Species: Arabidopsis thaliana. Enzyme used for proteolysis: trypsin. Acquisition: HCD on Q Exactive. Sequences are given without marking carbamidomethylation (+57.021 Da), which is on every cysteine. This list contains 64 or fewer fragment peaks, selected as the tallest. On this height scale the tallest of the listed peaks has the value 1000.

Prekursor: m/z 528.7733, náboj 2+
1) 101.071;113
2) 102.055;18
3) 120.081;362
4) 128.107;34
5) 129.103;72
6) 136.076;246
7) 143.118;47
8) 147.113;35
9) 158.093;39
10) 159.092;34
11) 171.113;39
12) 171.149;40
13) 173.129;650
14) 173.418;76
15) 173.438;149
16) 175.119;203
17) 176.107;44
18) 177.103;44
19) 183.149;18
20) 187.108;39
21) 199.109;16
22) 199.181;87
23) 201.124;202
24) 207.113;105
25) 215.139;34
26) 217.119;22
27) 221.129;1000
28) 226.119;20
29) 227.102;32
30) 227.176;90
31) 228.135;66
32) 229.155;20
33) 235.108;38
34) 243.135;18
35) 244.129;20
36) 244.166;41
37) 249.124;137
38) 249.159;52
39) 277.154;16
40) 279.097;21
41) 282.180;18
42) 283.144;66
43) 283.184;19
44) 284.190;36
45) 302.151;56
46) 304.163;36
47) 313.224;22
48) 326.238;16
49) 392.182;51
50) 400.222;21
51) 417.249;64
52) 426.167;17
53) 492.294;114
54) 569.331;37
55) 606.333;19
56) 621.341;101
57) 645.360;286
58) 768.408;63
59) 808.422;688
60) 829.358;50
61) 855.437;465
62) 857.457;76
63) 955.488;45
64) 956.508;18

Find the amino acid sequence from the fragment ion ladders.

For the precursor at m/z 528.7733 in charge state 2+, the neutral mass is 1055.532 Da.

y ions: C-terminus first, starting mass water plus a proton (19.018):
y1 175.119: +156.101 = R
y2 304.163: +129.044 = E
y3 417.249: +113.086 = L/I
y5 645.360: +228.111 = possibly D + L/I, or E + V, or M + P
y6 808.422: +163.062 = Y
y7 955.488: +147.066 = F
The whole peptide (MH+) lies 101.05 above the last y ion, matching T

Result: TFY[gap 228.111]LER, incomplete where a mass is shown. L is written for L/I.

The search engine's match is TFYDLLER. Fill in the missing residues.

Gap 228.111 -> DL (228.111)
Whole peptide: calculated 1055.529 Da, measured 1055.532.

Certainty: almost certain, 99%
Peak annotations: 221.129 a2, 808.422 y6, 120.081 imm. F, 645.360 y5, 136.076 imm. Y, 175.119 y1, 249.124 b2, 227.176 internal LL, 199.181 internal LL-CO, 417.249 y3, 392.182 internal YDL, 955.488 y7, 158.093 y1-NH3, 304.163 y2, 215.139 internal LE-CO, 400.222 y3-NH3, 279.097 internal YD, 102.055 imm. E, 243.135 internal LE, 426.167 internal FYD